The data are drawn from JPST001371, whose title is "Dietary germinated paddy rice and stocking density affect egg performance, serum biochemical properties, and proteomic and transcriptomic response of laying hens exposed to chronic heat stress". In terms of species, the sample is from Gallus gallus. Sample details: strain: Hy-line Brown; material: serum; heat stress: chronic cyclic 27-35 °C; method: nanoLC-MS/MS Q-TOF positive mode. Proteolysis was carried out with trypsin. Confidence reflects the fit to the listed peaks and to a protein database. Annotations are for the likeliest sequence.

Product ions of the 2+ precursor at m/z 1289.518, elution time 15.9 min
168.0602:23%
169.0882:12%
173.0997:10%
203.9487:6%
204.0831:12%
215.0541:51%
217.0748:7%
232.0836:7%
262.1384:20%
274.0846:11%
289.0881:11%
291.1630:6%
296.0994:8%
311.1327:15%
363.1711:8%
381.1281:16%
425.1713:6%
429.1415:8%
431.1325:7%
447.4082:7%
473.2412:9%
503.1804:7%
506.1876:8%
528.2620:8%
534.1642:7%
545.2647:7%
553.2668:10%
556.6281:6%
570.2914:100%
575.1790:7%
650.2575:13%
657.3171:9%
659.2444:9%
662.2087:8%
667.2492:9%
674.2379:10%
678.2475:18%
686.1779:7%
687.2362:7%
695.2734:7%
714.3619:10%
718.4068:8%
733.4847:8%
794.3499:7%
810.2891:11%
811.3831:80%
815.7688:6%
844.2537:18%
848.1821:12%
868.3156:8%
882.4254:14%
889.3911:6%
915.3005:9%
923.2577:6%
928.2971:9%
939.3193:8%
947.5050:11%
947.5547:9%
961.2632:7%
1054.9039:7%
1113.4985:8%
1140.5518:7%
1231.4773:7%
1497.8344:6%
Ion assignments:
| m/z | ion |
|---|---|
| 262.1384 | y2 |
| 473.2412 | y4 |
| 570.2914 | y5 |
| 657.3171 | y6 |
| 714.3619 | y7 |
| 811.3831 | y8 |
| 882.4254 | y9 |
| 1113.4985 | y11 |
| 695.2734 | b6 |
| 810.2891 | b7 |
| 939.3193 | b8 |
| 553.2668 | y5-NH3 |
| 794.3499 | y8-NH3 |
| 678.2475 | b6-NH3 |
| 1231.4773 | b10-H2O |
| 506.1876 | internal NFDE |
Proposed peptides:
#1 TGTC[+71.0371]NFDEYFSEGC[+71.0371]APGSPPNSR	0.90
Neutral mass: 2577.021 Da